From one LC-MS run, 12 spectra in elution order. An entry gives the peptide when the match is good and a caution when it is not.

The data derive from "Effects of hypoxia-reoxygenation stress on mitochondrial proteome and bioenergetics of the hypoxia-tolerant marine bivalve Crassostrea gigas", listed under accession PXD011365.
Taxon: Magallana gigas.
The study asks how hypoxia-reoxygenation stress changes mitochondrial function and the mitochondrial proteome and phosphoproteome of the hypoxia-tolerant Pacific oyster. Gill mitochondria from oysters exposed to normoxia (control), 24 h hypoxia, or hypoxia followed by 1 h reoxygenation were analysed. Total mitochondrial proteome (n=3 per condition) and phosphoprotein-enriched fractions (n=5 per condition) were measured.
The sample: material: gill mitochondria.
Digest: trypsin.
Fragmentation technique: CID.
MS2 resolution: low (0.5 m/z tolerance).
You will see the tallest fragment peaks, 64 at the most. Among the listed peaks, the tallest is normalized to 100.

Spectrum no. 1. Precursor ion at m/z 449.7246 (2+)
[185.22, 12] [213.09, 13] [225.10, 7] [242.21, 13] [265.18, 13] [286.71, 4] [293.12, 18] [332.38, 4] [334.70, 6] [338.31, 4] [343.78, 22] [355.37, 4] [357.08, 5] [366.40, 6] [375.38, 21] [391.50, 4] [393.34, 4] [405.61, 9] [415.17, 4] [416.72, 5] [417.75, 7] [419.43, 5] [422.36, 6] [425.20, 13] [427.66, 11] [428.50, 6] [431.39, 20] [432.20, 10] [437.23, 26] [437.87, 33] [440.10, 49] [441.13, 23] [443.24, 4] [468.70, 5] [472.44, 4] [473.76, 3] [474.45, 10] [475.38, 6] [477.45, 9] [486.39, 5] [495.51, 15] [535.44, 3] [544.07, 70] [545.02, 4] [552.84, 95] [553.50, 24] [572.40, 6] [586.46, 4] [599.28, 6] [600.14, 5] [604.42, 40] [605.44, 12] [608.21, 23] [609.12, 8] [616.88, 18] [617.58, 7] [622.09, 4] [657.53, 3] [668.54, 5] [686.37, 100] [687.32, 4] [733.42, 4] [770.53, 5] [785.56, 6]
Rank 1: LVNM(ox)SYR, strong, 95%
Matched peaks:
[185.22, 12][a2+] [213.09, 13][b2+] [225.10, 7][unknown] [242.21, 13][unknown] [265.18, 13][unknown] [286.71, 4][unknown] [293.12, 18][unknown] [332.38, 4][unknown] [334.70, 6][unknown] [338.31, 4][y2+] [343.78, 22][y5++] [355.37, 4][unknown] [357.08, 5][unknown] [366.40, 6][unknown] [375.38, 21][unknown] [391.50, 4][unknown] [393.34, 4][unknown] [405.61, 9][unknown] [415.17, 4][unknown] [416.72, 5][unknown] [417.75, 7][unknown] [419.43, 5][unknown] [422.36, 6][unknown] [425.20, 13][y3+] [427.66, 11][unknown] [428.50, 6][unknown] [431.39, 20][unknown] [432.20, 10][unknown] [437.23, 26][unknown] [437.87, 33][unknown] [440.10, 49][unknown] [441.13, 23][unknown] [443.24, 4][unknown] [468.70, 5][unknown] [472.44, 4][unknown] [473.76, 3][unknown] [474.45, 10][b4+] [475.38, 6][unknown] [477.45, 9][unknown] [486.39, 5][unknown] [495.51, 15][unknown] [535.44, 3][unknown] [544.07, 70][unknown] [545.02, 4][unknown] [552.84, 95][unknown] [553.50, 24][unknown] [572.40, 6][y4+] [586.46, 4][unknown] [599.28, 6][unknown] [600.14, 5][unknown] [604.42, 40][unknown] [605.44, 12][unknown] [608.21, 23][unknown] [609.12, 8][unknown] [616.88, 18][unknown] [617.58, 7][unknown] [622.09, 4][unknown] [657.53, 3][unknown] [668.54, 5][unknown] [686.37, 100][y5+] [687.32, 4][y5+ 13C] [733.42, 4][unknown] [770.53, 5][unknown] [785.56, 6][unknown]

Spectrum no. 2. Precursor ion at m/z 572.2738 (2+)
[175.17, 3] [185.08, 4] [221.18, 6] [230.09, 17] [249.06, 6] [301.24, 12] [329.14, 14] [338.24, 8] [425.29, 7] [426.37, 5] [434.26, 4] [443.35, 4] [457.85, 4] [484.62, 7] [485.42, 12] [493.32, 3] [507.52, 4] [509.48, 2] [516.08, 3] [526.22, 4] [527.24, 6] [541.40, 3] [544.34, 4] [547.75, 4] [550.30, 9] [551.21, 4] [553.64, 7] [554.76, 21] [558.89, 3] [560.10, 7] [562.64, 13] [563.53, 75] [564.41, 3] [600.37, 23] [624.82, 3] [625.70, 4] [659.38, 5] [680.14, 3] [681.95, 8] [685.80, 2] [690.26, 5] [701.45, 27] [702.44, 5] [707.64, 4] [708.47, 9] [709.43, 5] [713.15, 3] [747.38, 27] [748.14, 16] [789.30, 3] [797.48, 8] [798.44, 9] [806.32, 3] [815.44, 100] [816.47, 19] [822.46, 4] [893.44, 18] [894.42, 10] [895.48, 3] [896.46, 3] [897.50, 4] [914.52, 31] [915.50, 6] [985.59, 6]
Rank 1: TGAVNTDFYR, very strong, 99%
Matched peaks:
[175.17, 3][y1+] [185.08, 4][unknown] [221.18, 6][unknown] [230.09, 17][b3+] [249.06, 6][unknown] [301.24, 12][a4+] [329.14, 14][b4+] [338.24, 8][y2+] [425.29, 7][b5-H2O+] [426.37, 5][unknown] [434.26, 4][unknown] [443.35, 4][b5+] [457.85, 4][y7++] [484.62, 7][unknown] [485.42, 12][y3+] [493.32, 3][y8++] [507.52, 4][unknown] [509.48, 2][unknown] [516.08, 3][unknown] [526.22, 4][unknown] [527.24, 6][b6-NH3+] [541.40, 3][unknown] [544.34, 4][b6+] [547.75, 4][unknown] [550.30, 9][unknown] [551.21, 4][unknown] [553.64, 7][unknown] [554.76, 21][unknown] [558.89, 3][unknown] [560.10, 7][unknown] [562.64, 13][unknown] [563.53, 75][precursor-H2O++] [564.41, 3][unknown] [600.37, 23][y4+] [624.82, 3][unknown] [625.70, 4][unknown] [659.38, 5][b7+] [680.14, 3][unknown] [681.95, 8][unknown] [685.80, 2][unknown] [690.26, 5][unknown] [701.45, 27][y5+] [702.44, 5][y5+ 13C] [707.64, 4][unknown] [708.47, 9][unknown] [709.43, 5][unknown] [713.15, 3][unknown] [747.38, 27][unknown] [748.14, 16][unknown] [789.30, 3][unknown] [797.48, 8][y6-H2O+] [798.44, 9][y6-NH3+] [806.32, 3][unknown] [815.44, 100][y6+] [816.47, 19][y6+ 13C] [822.46, 4][unknown] [893.44, 18][unknown] [894.42, 10][unknown] [895.48, 3][unknown] [896.46, 3][unknown] [897.50, 4][y7-NH3+] [914.52, 31][y7+] [915.50, 6][y7+ 13C] [985.59, 6][y8+]

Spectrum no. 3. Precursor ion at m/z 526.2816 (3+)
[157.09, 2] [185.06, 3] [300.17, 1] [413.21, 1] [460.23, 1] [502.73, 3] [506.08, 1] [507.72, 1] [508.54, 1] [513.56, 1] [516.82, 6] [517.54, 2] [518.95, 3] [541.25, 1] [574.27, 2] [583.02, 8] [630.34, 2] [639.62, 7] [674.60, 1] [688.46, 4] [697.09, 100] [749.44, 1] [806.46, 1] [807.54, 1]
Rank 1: AIDLQDKYQNIGAK, strong, 90%
Matched peaks:
[157.09, 2][unknown] [185.06, 3][b2+] [300.17, 1][b3+] [413.21, 1][b4+] [460.23, 1][unknown] [502.73, 3][y13+++] [506.08, 1][unknown] [507.72, 1][unknown] [508.54, 1][unknown] [513.56, 1][unknown] [516.82, 6][unknown] [517.54, 2][unknown] [518.95, 3][y9++] [541.25, 1][b5+] [574.27, 2][unknown] [583.02, 8][y10++] [630.34, 2][unknown] [639.62, 7][y11++] [674.60, 1][unknown] [688.46, 4][unknown] [697.09, 100][y12++] [749.44, 1][unknown] [806.46, 1][unknown] [807.54, 1][unknown]

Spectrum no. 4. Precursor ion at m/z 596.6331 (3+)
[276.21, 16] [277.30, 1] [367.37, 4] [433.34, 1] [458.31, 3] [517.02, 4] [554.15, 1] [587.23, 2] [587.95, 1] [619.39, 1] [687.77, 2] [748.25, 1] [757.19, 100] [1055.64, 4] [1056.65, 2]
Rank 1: IRELEDALDGERDTR, weak, 60%
Matched peaks:
[276.21, 16][y2+] [277.30, 1][unknown] [367.37, 4][y6++] [433.34, 1][unknown] [458.31, 3][unknown] [517.02, 4][y9++] [554.15, 1][unknown] [587.23, 2][unknown] [587.95, 1][unknown] [619.39, 1][unknown] [687.77, 2][unknown] [748.25, 1][unknown] [757.19, 100][b13++] [1055.64, 4][b9+] [1056.65, 2][b9+ 13C]

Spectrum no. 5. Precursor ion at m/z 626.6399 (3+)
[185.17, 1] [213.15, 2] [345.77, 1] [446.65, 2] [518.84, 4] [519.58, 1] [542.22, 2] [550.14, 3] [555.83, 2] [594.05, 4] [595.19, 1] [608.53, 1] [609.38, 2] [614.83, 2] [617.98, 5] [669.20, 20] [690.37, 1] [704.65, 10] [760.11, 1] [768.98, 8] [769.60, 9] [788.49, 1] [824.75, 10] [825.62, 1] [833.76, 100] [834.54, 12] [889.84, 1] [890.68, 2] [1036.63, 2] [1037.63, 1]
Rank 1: VIEEAPSTFVDPDM(ox)RR, strong, 90%
Matched peaks:
[185.17, 1][unknown] [213.15, 2][b2+] [345.77, 1][unknown] [446.65, 2][y11+++] [518.84, 4][unknown] [519.58, 1][unknown] [542.22, 2][unknown] [550.14, 3][y14-H2O+++] [555.83, 2][unknown] [594.05, 4][y15+++] [595.19, 1][unknown] [608.53, 1][unknown] [609.38, 2][unknown] [614.83, 2][unknown] [617.98, 5][unknown] [669.20, 20][y11++] [690.37, 1][unknown] [704.65, 10][y12++] [760.11, 1][unknown] [768.98, 8][y13++] [769.60, 9][unknown] [788.49, 1][unknown] [824.75, 10][y14-H2O++ or y14-NH3++] [825.62, 1][unknown] [833.76, 100][y14++] [834.54, 12][unknown] [889.84, 1][unknown] [890.68, 2][unknown] [1036.63, 2][unknown] [1037.63, 1][unknown]

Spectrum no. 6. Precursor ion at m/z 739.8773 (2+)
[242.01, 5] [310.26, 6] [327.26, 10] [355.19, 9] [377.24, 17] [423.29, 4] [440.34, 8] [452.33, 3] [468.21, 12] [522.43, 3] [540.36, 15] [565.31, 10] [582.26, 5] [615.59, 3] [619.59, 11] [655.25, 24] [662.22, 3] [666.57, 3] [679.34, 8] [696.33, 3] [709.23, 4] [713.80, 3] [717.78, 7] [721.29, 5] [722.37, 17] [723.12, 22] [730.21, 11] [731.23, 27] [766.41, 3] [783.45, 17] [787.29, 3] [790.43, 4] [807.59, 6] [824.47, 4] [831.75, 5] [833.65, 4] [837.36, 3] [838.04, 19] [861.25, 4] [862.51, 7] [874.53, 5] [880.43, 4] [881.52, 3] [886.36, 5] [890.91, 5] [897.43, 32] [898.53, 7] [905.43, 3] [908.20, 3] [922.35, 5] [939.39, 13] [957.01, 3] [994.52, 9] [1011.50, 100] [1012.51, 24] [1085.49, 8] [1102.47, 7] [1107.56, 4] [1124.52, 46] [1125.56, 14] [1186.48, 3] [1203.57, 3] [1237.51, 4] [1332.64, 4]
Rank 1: LGALLNNQDYTEK, very strong, 99%
Matched peaks:
[242.01, 5][b3+] [310.26, 6][unknown] [327.26, 10][a4+] [355.19, 9][b4+] [377.24, 17][y3+] [423.29, 4][unknown] [440.34, 8][a5+ or y7-H2O++] [452.33, 3][unknown] [468.21, 12][b5+] [522.43, 3][unknown] [540.36, 15][y4+] [565.31, 10][b6-NH3+] [582.26, 5][b6+] [615.59, 3][unknown] [619.59, 11][y10++] [655.25, 24][y5+] [662.22, 3][unknown] [666.57, 3][unknown] [679.34, 8][b7-NH3+] [696.33, 3][b7+] [709.23, 4][unknown] [713.80, 3][unknown] [717.78, 7][unknown] [721.29, 5][unknown] [722.37, 17][unknown] [723.12, 22][unknown] [730.21, 11][unknown] [731.23, 27][precursor-H2O++] [766.41, 3][y6-NH3+] [783.45, 17][y6+] [787.29, 3][unknown] [790.43, 4][unknown] [807.59, 6][b8-NH3+] [824.47, 4][b8+] [831.75, 5][unknown] [833.65, 4][unknown] [837.36, 3][unknown] [838.04, 19][unknown] [861.25, 4][unknown] [862.51, 7][unknown] [874.53, 5][unknown] [880.43, 4][y7-NH3+] [881.52, 3][unknown] [886.36, 5][unknown] [890.91, 5][unknown] [897.43, 32][y7+] [898.53, 7][y7+ 13C] [905.43, 3][unknown] [908.20, 3][unknown] [922.35, 5][b9-NH3+] [939.39, 13][b9+] [957.01, 3][unknown] [994.52, 9][y8-NH3+] [1011.50, 100][y8+] [1012.51, 24][y8+ 13C] [1085.49, 8][b10-NH3+] [1102.47, 7][b10+] [1107.56, 4][y9-NH3+] [1124.52, 46][y9+] [1125.56, 14][y9+ 13C] [1186.48, 3][b11-NH3+] [1203.57, 3][b11+] [1237.51, 4][y10+] [1332.64, 4][b12+]

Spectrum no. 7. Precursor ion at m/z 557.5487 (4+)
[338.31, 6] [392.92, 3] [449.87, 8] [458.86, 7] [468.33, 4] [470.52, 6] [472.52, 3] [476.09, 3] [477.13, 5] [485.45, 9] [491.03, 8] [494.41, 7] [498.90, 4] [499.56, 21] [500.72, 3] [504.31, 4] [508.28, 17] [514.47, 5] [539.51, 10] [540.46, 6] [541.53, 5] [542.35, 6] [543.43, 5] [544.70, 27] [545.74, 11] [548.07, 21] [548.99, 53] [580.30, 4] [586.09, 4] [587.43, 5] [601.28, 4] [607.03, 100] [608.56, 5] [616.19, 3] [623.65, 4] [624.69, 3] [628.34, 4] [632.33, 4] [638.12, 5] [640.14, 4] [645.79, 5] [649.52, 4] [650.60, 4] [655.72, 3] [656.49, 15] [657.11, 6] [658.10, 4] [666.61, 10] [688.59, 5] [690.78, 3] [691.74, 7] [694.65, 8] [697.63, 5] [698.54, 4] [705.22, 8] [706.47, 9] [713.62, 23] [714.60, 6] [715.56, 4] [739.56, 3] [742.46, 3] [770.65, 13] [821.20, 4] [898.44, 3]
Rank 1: KFPVDTNNVSEEKPVPLWK, very strong, 99%
Matched peaks:
[338.31, 6][unknown] [392.92, 3][unknown] [449.87, 8][unknown] [458.86, 7][unknown] [468.33, 4][unknown] [470.52, 6][unknown] [472.52, 3][unknown] [476.09, 3][unknown] [477.13, 5][unknown] [485.45, 9][unknown] [491.03, 8][unknown] [494.41, 7][unknown] [498.90, 4][unknown] [499.56, 21][unknown] [500.72, 3][unknown] [504.31, 4][unknown] [508.28, 17][b9++] [514.47, 5][unknown] [539.51, 10][unknown] [540.46, 6][unknown] [541.53, 5][unknown] [542.35, 6][unknown] [543.43, 5][unknown] [544.70, 27][unknown] [545.74, 11][unknown] [548.07, 21][y14+++] [548.99, 53][unknown] [580.30, 4][unknown] [586.09, 4][unknown] [587.43, 5][b5+] [601.28, 4][unknown] [607.03, 100][y10++] [608.56, 5][unknown] [616.19, 3][unknown] [623.65, 4][unknown] [624.69, 3][unknown] [628.34, 4][unknown] [632.33, 4][unknown] [638.12, 5][unknown] [640.14, 4][unknown] [645.79, 5][unknown] [649.52, 4][unknown] [650.60, 4][unknown] [655.72, 3][unknown] [656.49, 15][y11++] [657.11, 6][unknown] [658.10, 4][unknown] [666.61, 10][unknown] [688.59, 5][unknown] [690.78, 3][unknown] [691.74, 7][unknown] [694.65, 8][unknown] [697.63, 5][unknown] [698.54, 4][unknown] [705.22, 8][unknown] [706.47, 9][unknown] [713.62, 23][y12++] [714.60, 6][unknown] [715.56, 4][unknown] [739.56, 3][y6+] [742.46, 3][unknown] [770.65, 13][y13++] [821.20, 4][unknown] [898.44, 3][unknown]

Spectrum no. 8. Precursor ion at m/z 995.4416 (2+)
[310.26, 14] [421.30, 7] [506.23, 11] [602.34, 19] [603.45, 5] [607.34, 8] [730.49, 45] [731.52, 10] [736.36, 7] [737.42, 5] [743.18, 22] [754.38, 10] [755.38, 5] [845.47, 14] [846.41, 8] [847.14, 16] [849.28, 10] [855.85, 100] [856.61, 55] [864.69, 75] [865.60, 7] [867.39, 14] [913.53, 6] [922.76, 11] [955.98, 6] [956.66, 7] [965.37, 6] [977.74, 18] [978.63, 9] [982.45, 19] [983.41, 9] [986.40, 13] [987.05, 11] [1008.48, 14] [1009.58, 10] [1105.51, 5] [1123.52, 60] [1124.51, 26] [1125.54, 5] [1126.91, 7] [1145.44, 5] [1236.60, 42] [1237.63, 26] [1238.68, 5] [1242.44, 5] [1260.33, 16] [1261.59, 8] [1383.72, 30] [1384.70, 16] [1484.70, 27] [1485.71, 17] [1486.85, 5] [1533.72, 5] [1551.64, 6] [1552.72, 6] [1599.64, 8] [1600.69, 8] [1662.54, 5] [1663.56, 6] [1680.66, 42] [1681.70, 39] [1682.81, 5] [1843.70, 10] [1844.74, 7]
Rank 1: FDQDTFIDYDKYEYK, very strong, 99%
Matched peaks:
[310.26, 14][y2+] [421.30, 7][y3-H2O+] [506.23, 11][b4+] [602.34, 19][y4+] [603.45, 5][y4+ 13C] [607.34, 8][b5+] [730.49, 45][y5+] [731.52, 10][y5+ 13C] [736.36, 7][b6-H2O+] [737.42, 5][unknown] [743.18, 22][y11++] [754.38, 10][b6+] [755.38, 5][b6+ 13C] [845.47, 14][y6+] [846.41, 8][y6+ 13C] [847.14, 16][unknown] [849.28, 10][unknown] [855.85, 100][unknown] [856.61, 55][unknown] [864.69, 75][y13++] [865.60, 7][unknown] [867.39, 14][b7+] [913.53, 6][unknown] [922.76, 11][unknown] [955.98, 6][unknown] [956.66, 7][unknown] [965.37, 6][b8-NH3+] [977.74, 18][unknown] [978.63, 9][unknown] [982.45, 19][b8+] [983.41, 9][b8+ 13C] [986.40, 13][precursor-H2O++] [987.05, 11][unknown] [1008.48, 14][y7+] [1009.58, 10][y7+ 13C] [1105.51, 5][y8-H2O+] [1123.52, 60][y8+] [1124.51, 26][y8+ 13C] [1125.54, 5][unknown] [1126.91, 7][unknown] [1145.44, 5][b9+] [1236.60, 42][y9+] [1237.63, 26][y9+ 13C] [1238.68, 5][unknown] [1242.44, 5][b10-H2O+] [1260.33, 16][unknown] [1261.59, 8][unknown] [1383.72, 30][y10+] [1384.70, 16][y10+ 13C] [1484.70, 27][y11+] [1485.71, 17][y11+ 13C] [1486.85, 5][unknown] [1533.72, 5][b12-H2O+] [1551.64, 6][b12+] [1552.72, 6][b12+ 13C] [1599.64, 8][y12+] [1600.69, 8][y12+ 13C] [1662.54, 5][unknown] [1663.56, 6][b13-NH3+] [1680.66, 42][b13+] [1681.70, 39][b13+ 13C] [1682.81, 5][unknown] [1843.70, 10][b14+] [1844.74, 7][b14+ 13C]

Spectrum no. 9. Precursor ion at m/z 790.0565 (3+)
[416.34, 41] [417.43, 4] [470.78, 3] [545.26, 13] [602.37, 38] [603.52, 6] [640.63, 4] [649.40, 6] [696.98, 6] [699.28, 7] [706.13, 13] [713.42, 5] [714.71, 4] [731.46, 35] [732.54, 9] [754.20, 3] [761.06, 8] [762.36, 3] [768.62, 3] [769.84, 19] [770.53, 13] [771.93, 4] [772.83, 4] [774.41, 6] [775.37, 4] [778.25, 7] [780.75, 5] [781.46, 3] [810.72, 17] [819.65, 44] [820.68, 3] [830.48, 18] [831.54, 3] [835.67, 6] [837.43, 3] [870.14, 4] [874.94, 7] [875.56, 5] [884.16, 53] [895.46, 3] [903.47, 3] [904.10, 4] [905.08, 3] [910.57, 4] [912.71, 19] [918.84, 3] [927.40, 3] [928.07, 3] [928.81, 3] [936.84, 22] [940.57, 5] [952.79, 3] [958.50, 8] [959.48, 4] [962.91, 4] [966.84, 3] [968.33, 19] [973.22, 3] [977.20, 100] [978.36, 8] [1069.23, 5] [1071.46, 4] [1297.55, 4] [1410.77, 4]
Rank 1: FADDHLPGSPFLLQVEGEPSGR, strong, 90%
Matched peaks:
[416.34, 41][y4+] [417.43, 4][y4+ 13C] [470.78, 3][unknown] [545.26, 13][y5+] [602.37, 38][y6+] [603.52, 6][y6+ 13C] [640.63, 4][unknown] [649.40, 6][b12++] [696.98, 6][unknown] [699.28, 7][b6+] [706.13, 13][b13++ or y13-H2O++] [713.42, 5][y7-H2O+] [714.71, 4][unknown] [731.46, 35][y7+] [732.54, 9][y7+ 13C] [754.20, 3][unknown] [761.06, 8][unknown] [762.36, 3][unknown] [768.62, 3][unknown] [769.84, 19][b14++] [770.53, 13][unknown] [771.93, 4][unknown] [772.83, 4][unknown] [774.41, 6][unknown] [775.37, 4][unknown] [778.25, 7][unknown] [780.75, 5][unknown] [781.46, 3][unknown] [810.72, 17][b15-H2O++] [819.65, 44][b15++] [820.68, 3][unknown] [830.48, 18][y8+] [831.54, 3][y8+ 13C] [835.67, 6][y16++] [837.43, 3][unknown] [870.14, 4][unknown] [874.94, 7][unknown] [875.56, 5][unknown] [884.16, 53][b16++] [895.46, 3][unknown] [903.47, 3][unknown] [904.10, 4][unknown] [905.08, 3][unknown] [910.57, 4][unknown] [912.71, 19][b17++] [918.84, 3][unknown] [927.40, 3][unknown] [928.07, 3][unknown] [928.81, 3][unknown] [936.84, 22][unknown] [940.57, 5][unknown] [952.79, 3][unknown] [958.50, 8][y9+] [959.48, 4][y9+ 13C] [962.91, 4][unknown] [966.84, 3][unknown] [968.33, 19][b18-H2O++] [973.22, 3][unknown] [977.20, 100][b18++] [978.36, 8][unknown] [1069.23, 5][b20++] [1071.46, 4][unknown] [1297.55, 4][unknown] [1410.77, 4][b13+]

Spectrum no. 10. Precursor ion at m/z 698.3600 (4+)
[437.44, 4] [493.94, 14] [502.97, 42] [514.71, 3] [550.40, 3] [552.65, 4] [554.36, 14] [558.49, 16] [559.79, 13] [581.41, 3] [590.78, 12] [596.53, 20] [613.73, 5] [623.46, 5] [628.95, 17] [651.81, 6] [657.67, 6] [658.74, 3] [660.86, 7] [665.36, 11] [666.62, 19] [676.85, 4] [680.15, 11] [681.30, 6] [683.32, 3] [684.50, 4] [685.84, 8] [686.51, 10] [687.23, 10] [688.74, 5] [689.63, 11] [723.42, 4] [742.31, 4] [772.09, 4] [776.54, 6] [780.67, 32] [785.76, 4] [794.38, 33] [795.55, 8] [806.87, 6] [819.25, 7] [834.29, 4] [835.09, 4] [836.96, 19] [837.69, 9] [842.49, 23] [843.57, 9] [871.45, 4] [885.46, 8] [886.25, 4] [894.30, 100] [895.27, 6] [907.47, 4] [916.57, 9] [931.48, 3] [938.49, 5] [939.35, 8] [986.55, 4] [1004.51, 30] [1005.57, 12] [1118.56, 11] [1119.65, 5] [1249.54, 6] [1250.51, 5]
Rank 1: VFRDVEAVKNSLSNLNPIEDIM(ox)DR, very strong, 99%
Matched peaks:
[437.44, 4][unknown] [493.94, 14][unknown] [502.97, 42][y8++] [514.71, 3][unknown] [550.40, 3][y4+] [552.65, 4][unknown] [554.36, 14][unknown] [558.49, 16][b15+++] [559.79, 13][y9++] [581.41, 3][unknown] [590.78, 12][unknown] [596.53, 20][b16+++] [613.73, 5][unknown] [623.46, 5][unknown] [628.95, 17][b17+++] [651.81, 6][unknown] [657.67, 6][unknown] [658.74, 3][unknown] [660.86, 7][unknown] [665.36, 11][y5+] [666.62, 19][b18+++] [676.85, 4][unknown] [680.15, 11][b12++] [681.30, 6][unknown] [683.32, 3][unknown] [684.50, 4][unknown] [685.84, 8][unknown] [686.51, 10][unknown] [687.23, 10][unknown] [688.74, 5][unknown] [689.63, 11][unknown] [723.42, 4][b13++] [742.31, 4][unknown] [772.09, 4][unknown] [776.54, 6][unknown] [780.67, 32][b14++] [785.76, 4][unknown] [794.38, 33][y6+] [795.55, 8][y6+ 13C] [806.87, 6][unknown] [819.25, 7][unknown] [834.29, 4][unknown] [835.09, 4][unknown] [836.96, 19][b15++] [837.69, 9][unknown] [842.49, 23][unknown] [843.57, 9][unknown] [871.45, 4][unknown] [885.46, 8][unknown] [886.25, 4][unknown] [894.30, 100][b16++] [895.27, 6][unknown] [907.47, 4][y7+] [916.57, 9][b8+] [931.48, 3][unknown] [938.49, 5][unknown] [939.35, 8][unknown] [986.55, 4][y8-H2O+] [1004.51, 30][y8+] [1005.57, 12][y8+ 13C] [1118.56, 11][y9+] [1119.65, 5][y9+ 13C] [1249.54, 6][unknown] [1250.51, 5][unknown]

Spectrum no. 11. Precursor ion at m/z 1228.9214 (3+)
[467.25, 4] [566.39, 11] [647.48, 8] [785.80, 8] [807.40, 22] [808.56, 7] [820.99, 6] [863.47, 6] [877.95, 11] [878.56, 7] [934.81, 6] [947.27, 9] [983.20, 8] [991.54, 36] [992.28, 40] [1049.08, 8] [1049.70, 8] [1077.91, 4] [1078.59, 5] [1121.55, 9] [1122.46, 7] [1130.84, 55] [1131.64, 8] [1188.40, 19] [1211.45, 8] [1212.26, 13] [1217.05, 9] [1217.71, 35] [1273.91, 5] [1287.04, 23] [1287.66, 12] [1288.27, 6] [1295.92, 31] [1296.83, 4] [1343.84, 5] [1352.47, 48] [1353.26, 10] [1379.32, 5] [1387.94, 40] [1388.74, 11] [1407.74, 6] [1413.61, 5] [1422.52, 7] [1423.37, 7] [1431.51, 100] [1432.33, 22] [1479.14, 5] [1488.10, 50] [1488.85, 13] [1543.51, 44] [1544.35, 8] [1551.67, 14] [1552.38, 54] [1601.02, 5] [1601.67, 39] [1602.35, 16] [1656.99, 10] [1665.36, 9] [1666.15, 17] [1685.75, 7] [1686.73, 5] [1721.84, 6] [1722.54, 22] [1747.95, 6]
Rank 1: QNLQVQLSALQSDYDNLNARYEEESESASNLR, very strong, 99%
Matched peaks:
[467.25, 4][b4-NH3+] [566.39, 11][b5-NH3+] [647.48, 8][y6+] [785.80, 8][unknown] [807.40, 22][b7-NH3+] [808.56, 7][b7-NH3+ 13C] [820.99, 6][y14++] [863.47, 6][y8+] [877.95, 11][y15++] [878.56, 7][unknown] [934.81, 6][y16++] [947.27, 9][unknown] [983.20, 8][unknown] [991.54, 36][y17++] [992.28, 40][y9+ or y26+++] [1049.08, 8][y18++] [1049.70, 8][unknown] [1077.91, 4][unknown] [1078.59, 5][b10-NH3+] [1121.55, 9][y10+] [1122.46, 7][y10+ 13C] [1130.84, 55][y19++] [1131.64, 8][unknown] [1188.40, 19][y20++] [1211.45, 8][unknown] [1212.26, 13][unknown] [1217.05, 9][unknown] [1217.71, 35][unknown] [1273.91, 5][unknown] [1287.04, 23][y22-NH3++ or y22-H2O++] [1287.66, 12][unknown] [1288.27, 6][unknown] [1295.92, 31][y22++] [1296.83, 4][unknown] [1343.84, 5][unknown] [1352.47, 48][y23++] [1353.26, 10][unknown] [1379.32, 5][unknown] [1387.94, 40][y24++] [1388.74, 11][unknown] [1407.74, 6][b13-H2O+] [1413.61, 5][y12+] [1422.52, 7][unknown] [1423.37, 7][unknown] [1431.51, 100][y25++] [1432.33, 22][unknown] [1479.14, 5][unknown] [1488.10, 50][y26++] [1488.85, 13][unknown] [1543.51, 44][unknown] [1544.35, 8][unknown] [1551.67, 14][y27++ or y13-H2O+] [1552.38, 54][unknown] [1601.02, 5][unknown] [1601.67, 39][y28++] [1602.35, 16][unknown] [1656.99, 10][unknown] [1665.36, 9][y29++] [1666.15, 17][unknown] [1685.75, 7][b15-H2O+] [1686.73, 5][unknown] [1721.84, 6][y30++] [1722.54, 22][unknown] [1747.95, 6][unknown]

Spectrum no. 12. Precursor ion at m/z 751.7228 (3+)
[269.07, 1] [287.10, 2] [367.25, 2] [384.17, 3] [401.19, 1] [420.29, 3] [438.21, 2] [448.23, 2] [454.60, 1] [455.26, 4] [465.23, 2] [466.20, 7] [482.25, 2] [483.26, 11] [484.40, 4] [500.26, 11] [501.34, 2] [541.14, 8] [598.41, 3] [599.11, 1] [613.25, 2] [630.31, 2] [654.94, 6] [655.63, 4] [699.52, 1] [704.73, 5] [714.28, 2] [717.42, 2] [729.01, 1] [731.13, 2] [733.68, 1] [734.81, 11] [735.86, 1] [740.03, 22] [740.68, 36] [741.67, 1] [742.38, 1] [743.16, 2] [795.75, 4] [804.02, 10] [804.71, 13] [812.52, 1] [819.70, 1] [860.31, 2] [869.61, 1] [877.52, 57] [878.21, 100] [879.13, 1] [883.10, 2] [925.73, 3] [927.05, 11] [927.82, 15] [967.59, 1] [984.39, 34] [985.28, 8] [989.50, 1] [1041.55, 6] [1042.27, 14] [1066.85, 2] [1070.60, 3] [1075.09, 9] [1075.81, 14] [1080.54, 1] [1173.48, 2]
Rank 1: NGDNVFQAVIDLPKGEYVFK, very strong, 99%
Matched peaks:
[269.07, 1][unknown] [287.10, 2][unknown] [367.25, 2][unknown] [384.17, 3][b4-NH3+] [401.19, 1][unknown] [420.29, 3][unknown] [438.21, 2][unknown] [448.23, 2][unknown] [454.60, 1][unknown] [455.26, 4][unknown] [465.23, 2][unknown] [466.20, 7][unknown] [482.25, 2][b5-H2O+] [483.26, 11][b5-NH3+] [484.40, 4][unknown] [500.26, 11][b5+] [501.34, 2][b5+ 13C] [541.14, 8][y9++] [598.41, 3][y10++] [599.11, 1][unknown] [613.25, 2][unknown] [630.31, 2][unknown] [654.94, 6][y11++] [655.63, 4][unknown] [699.52, 1][unknown] [704.73, 5][y12++] [714.28, 2][unknown] [717.42, 2][unknown] [729.01, 1][unknown] [731.13, 2][unknown] [733.68, 1][unknown] [734.81, 11][unknown] [735.86, 1][unknown] [740.03, 22][y13++] [740.68, 36][unknown] [741.67, 1][unknown] [742.38, 1][unknown] [743.16, 2][unknown] [795.75, 4][unknown] [804.02, 10][y14++] [804.71, 13][unknown] [812.52, 1][unknown] [819.70, 1][unknown] [860.31, 2][unknown] [869.61, 1][unknown] [877.52, 57][y15++] [878.21, 100][unknown] [879.13, 1][unknown] [883.10, 2][unknown] [925.73, 3][unknown] [927.05, 11][y16++] [927.82, 15][unknown] [967.59, 1][unknown] [984.39, 34][y17++] [985.28, 8][unknown] [989.50, 1][unknown] [1041.55, 6][unknown] [1042.27, 14][unknown] [1066.85, 2][unknown] [1070.60, 3][unknown] [1075.09, 9][unknown] [1075.81, 14][unknown] [1080.54, 1][unknown] [1173.48, 2][b11+]